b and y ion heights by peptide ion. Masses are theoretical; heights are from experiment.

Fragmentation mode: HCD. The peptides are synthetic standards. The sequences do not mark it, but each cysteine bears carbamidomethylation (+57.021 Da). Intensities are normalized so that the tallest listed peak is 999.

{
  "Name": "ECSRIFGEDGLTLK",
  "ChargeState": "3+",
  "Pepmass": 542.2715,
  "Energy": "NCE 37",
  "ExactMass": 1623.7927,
  "msms": [[147.113, 999, "y(1)"], [260.197, 679, "y(2)"], [290.081, 80, "b(2)"], [361.245, 999, "y(3)"], [474.329, 120, "y(4)"], [531.350, 839, "y(5)"], [533.214, 360, "b(4)"], [624.851, 80, "y(11) 2+"], [646.377, 759, "y(6)"], [668.367, 440, "y(12) 2+"], [748.382, 240, "y(13) 2+"], [832.441, 879, "y(8)"], [850.388, 120, "b(7)"], [979.509, 160, "y(9)"], [1151.479, 80, "b(10)"]]
}

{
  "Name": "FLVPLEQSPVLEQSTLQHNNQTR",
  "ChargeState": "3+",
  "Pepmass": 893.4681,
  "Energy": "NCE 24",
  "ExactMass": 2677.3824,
  "msms": [[261.160, 849, "b(2)"], [360.228, 175, "b(3)"], [769.370, 50, "y(6)"], [882.953, 175, "y(15) 2+"], [897.429, 25, "y(7)"], [926.469, 125, "y(16) 2+"], [990.498, 100, "y(17) 2+"], [1055.020, 150, "y(18) 2+"], [1111.560, 75, "y(9)"], [1111.562, 75, "y(19) 2+"], [1160.088, 999, "y(20) 2+"], [1209.622, 125, "y(21) 2+"]]
}

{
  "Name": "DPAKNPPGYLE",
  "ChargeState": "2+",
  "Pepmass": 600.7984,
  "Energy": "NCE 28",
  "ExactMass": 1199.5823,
  "msms": [[148.060, 549, "y(1)"], [213.087, 240, "b(2)"], [261.145, 959, "y(2)"], [284.124, 310, "b(3)"], [312.161, 10, "b(6) 2+"], [360.687, 20, "b(7) 2+"], [389.198, 90, "b(8) 2+"], [412.219, 250, "b(4)"], [424.208, 50, "y(3)"], [470.730, 509, "b(9) 2+"], [481.229, 20, "y(4)"], [526.262, 370, "b(5)"], [527.272, 260, "b(10) 2+"], [543.285, 170, "y(10) 2+"], [578.282, 220, "y(5)"], [623.315, 100, "b(6)"], [675.335, 709, "y(6)"], [720.367, 30, "b(7)"], [777.389, 270, "b(8)"], [789.378, 130, "y(7)"], [917.473, 160, "y(8)"], [940.452, 999, "b(9)"], [988.510, 130, "y(9)"], [1053.536, 150, "b(10)"]]
}

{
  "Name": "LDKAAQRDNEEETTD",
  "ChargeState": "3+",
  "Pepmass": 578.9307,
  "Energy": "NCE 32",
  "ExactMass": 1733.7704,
  "msms": [[134.045, 939, "y(1)"], [229.118, 140, "b(2)"], [235.092, 999, "y(2)"], [336.140, 60, "y(3)"], [357.213, 80, "b(3)"], [392.227, 30, "b(7) 2+"], [428.250, 180, "b(4)"], [449.741, 30, "b(8) 2+"], [499.287, 60, "b(5)"], [506.762, 80, "b(9) 2+"], [571.283, 370, "b(10) 2+"], [635.805, 769, "b(11) 2+"], [700.326, 819, "b(12) 2+"], [750.850, 360, "b(13) 2+"], [801.374, 60, "b(14) 2+"], [898.474, 40, "b(8)"], [1012.517, 30, "b(9)"], [1141.560, 30, "b(10)"], [1270.602, 40, "b(11)"], [1399.645, 30, "b(12)"]]
}

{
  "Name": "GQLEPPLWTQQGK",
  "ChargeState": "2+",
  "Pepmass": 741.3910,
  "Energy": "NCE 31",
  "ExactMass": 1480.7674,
  "msms": [[147.113, 40, "y(1)"], [186.087, 529, "b(2)"], [204.134, 30, "y(2)"], [299.171, 250, "b(3)"], [332.193, 30, "y(3)"], [428.214, 50, "b(4)"], [460.251, 30, "y(4)"], [479.261, 70, "y(8) 2+"], [527.788, 529, "y(9) 2+"], [561.299, 110, "y(5)"], [735.404, 10, "b(7)"], [747.378, 110, "y(6)"], [860.462, 40, "y(7)"], [921.483, 10, "b(8)"], [957.515, 170, "y(8)"], [1054.568, 999, "y(9)"], [1183.611, 60, "y(10)"], [1296.695, 40, "y(11)"]]
}

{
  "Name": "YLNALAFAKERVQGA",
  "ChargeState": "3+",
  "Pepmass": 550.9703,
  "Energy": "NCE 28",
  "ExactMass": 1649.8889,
  "msms": [[275.135, 20, "y(3)"], [277.155, 200, "b(2)"], [391.198, 40, "b(3)"], [429.743, 10, "y(8) 2+"], [462.235, 10, "b(4)"], [503.277, 40, "y(9) 2+"], [530.305, 20, "y(5)"], [538.796, 90, "y(10) 2+"], [595.338, 120, "y(11) 2+"], [630.857, 160, "y(12) 2+"], [659.347, 50, "y(6)"], [687.878, 999, "y(13) 2+"], [688.888, 120, "b(12) 2+"], [744.420, 230, "y(14) 2+"], [787.442, 40, "y(7)"], [858.479, 50, "y(8)"], [1005.548, 50, "y(9)"], [1076.585, 50, "y(10)"]]
}

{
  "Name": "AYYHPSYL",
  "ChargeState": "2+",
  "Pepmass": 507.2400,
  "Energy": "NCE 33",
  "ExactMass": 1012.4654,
  "msms": [[132.102, 999, "y(1)"], [235.108, 150, "b(2)"], [295.165, 260, "y(2)"], [398.171, 50, "b(3)"], [479.250, 849, "y(4)"], [535.230, 509, "b(4)"], [616.309, 60, "y(5)"], [632.283, 40, "b(5)"], [719.315, 300, "b(6)"], [779.372, 280, "y(6)"], [882.378, 110, "b(7)"], [942.436, 120, "y(7)"]]
}

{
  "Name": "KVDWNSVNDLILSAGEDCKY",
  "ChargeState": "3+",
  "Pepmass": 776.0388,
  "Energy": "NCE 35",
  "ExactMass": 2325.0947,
  "msms": [[182.081, 569, "y(1)"], [228.171, 93, "b(2)"], [310.176, 395, "y(2)"], [343.198, 93, "b(3)"], [365.680, 58, "b(6) 2+"], [470.207, 488, "y(3)"], [521.729, 139, "y(9) 2+"], [529.277, 151, "b(4)"], [529.749, 465, "b(9) 2+"], [585.234, 267, "y(4)"], [586.291, 139, "b(10) 2+"], [642.833, 70, "b(11) 2+"], [643.320, 116, "b(5)"], [714.276, 128, "y(5)"], [730.352, 198, "b(6)"], [771.298, 802, "y(6)"], [829.420, 314, "b(7)"], [842.335, 441, "y(7)"], [929.367, 952, "y(8)"], [943.463, 81, "b(8)"], [1042.451, 581, "y(9)"], [1058.490, 999, "b(9)"], [1155.535, 163, "y(10)"], [1171.574, 662, "b(10)"], [1284.658, 244, "b(11)"]]
}

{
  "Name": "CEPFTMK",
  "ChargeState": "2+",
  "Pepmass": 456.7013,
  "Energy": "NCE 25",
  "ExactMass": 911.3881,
  "msms": [[147.113, 70, "y(1)"], [278.153, 40, "y(2)"], [290.081, 320, "b(2)"], [312.165, 90, "y(5) 2+"], [379.201, 90, "y(3)"], [526.269, 50, "y(4)"], [623.322, 999, "y(5)"], [752.365, 30, "y(6)"]]
}

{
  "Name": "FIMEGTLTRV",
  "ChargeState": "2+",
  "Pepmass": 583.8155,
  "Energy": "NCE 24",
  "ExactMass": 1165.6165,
  "msms": [[261.160, 450, "b(2)"], [274.187, 20, "y(2)"], [375.235, 50, "y(3)"], [392.200, 80, "b(3)"], [453.739, 230, "y(8) 2+"], [488.319, 50, "y(4)"], [510.281, 30, "y(9) 2+"], [521.243, 70, "b(4)"], [525.276, 60, "b(9) 2+"], [578.264, 10, "b(5)"], [589.367, 70, "y(5)"], [646.388, 350, "y(6)"], [679.312, 10, "b(6)"], [775.431, 330, "y(7)"], [906.471, 999, "y(8)"], [1019.555, 30, "y(9)"]]
}